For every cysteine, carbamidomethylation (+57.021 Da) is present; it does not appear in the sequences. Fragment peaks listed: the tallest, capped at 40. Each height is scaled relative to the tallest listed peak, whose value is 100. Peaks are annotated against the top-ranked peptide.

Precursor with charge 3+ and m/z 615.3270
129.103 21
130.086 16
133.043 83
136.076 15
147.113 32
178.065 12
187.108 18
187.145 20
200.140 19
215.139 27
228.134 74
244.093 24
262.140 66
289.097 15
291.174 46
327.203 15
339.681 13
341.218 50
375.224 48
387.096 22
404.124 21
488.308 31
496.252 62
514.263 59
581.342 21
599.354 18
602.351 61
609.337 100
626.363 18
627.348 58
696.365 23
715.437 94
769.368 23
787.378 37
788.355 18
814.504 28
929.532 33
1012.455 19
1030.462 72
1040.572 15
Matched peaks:
mz,ion
147.113,y1
262.140,y2
375.224,y3
488.308,y4
602.351,y5
715.437,y6
814.504,y7
929.532,y8
514.263,b4
627.348,b5
787.378,b6
1030.462,b8
129.103,y1-H2O
130.086,y1-NH3
1040.572,y9-NH3
496.252,b4-H2O
609.337,b5-H2O
769.368,b6-H2O
1012.455,b8-H2O
215.139,a2
599.354,a5
200.140,int LN-CO
228.134,int LN
244.093,int QD
289.097,int CQ
327.203,int VLN
341.218,int LNL
404.124,int CQD
133.043,imm C(cam)
Call: ELRDICQDVLNLLDK (99%)
Mods: only the fixed ones
Molecular formula: C78H134N22O27S
Theoretical neutral mass: 1842.9509 Da
Precursor mass error: +4.5 ppm
Intensity explained: 84%
Backbone bonds with an ion: 11 of 14
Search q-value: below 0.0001
From protein: 14-3-3-like protein 2 (ftt-2, Q20655)
Protein positions: 91-105
Species: Caenorhabditis elegans
Measured neutral mass: 1842.959 Da

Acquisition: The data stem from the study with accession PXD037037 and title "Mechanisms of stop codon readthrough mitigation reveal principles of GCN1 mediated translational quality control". The study's record names Caenorhabditis elegans and Homo sapiens. Worm lysates were used for GFP-Trap or UV-crosslinked biotinylated-probe mRNA pull-down. Bound proteins were digested on-bead with the iST kit (trypsin) and measured label-free on a Q Exactive HF. Digested with trypsin. Acquired on Q Exactive HF with HCD.